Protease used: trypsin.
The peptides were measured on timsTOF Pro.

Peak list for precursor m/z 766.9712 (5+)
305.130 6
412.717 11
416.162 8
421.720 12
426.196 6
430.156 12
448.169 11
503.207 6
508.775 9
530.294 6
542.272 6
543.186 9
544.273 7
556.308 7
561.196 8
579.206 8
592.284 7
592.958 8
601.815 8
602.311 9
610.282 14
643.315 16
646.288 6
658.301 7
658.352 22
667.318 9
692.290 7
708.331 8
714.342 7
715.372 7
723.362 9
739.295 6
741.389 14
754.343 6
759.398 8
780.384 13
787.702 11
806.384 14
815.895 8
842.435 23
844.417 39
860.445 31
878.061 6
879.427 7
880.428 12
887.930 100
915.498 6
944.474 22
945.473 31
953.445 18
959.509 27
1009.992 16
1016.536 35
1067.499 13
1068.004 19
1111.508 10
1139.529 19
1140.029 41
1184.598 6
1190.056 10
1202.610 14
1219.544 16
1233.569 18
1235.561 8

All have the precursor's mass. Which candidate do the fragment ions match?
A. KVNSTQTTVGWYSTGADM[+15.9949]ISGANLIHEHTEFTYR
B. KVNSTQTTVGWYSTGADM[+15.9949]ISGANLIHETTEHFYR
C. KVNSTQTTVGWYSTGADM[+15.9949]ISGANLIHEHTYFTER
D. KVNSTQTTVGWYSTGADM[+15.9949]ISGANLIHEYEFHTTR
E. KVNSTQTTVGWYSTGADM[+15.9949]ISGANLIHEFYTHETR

Answer: E
In terms of matched b and y ions, the counts are 23 for A, 23 for B, 23 for C, 23 for D and 26 for E.

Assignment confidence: almost certain
Ions assigned:
y4+ 542.27
y5+ 643.32
y6+ 806.38
y7+ 953.45
y9+ 1219.54
y9++ 610.28
y11++ 723.36
y12++ 780.38
y13++ 815.90
y13+++ 544.27
y14++ 844.42
y15++ 887.93
y15+++ 592.28
y16++ 944.47
y20++ 1139.53
y21++ 1190.06
y22++ 1233.57
b5+ 530.29
b6+ 658.35
b7+ 759.40
b8+ 860.45
b9+ 959.51
b10+ 1016.54
b10++ 508.78
b11+ 1202.61
b11++ 601.82
y10-NH3++ 658.30
y15-NH3++ 879.43
b7-H2O+ 741.39
b8-H2O+ 842.44
b8-H2O++ 421.72
b11-H2O+ 1184.60
b11++ isotope 602.31
y20++ isotope 1140.03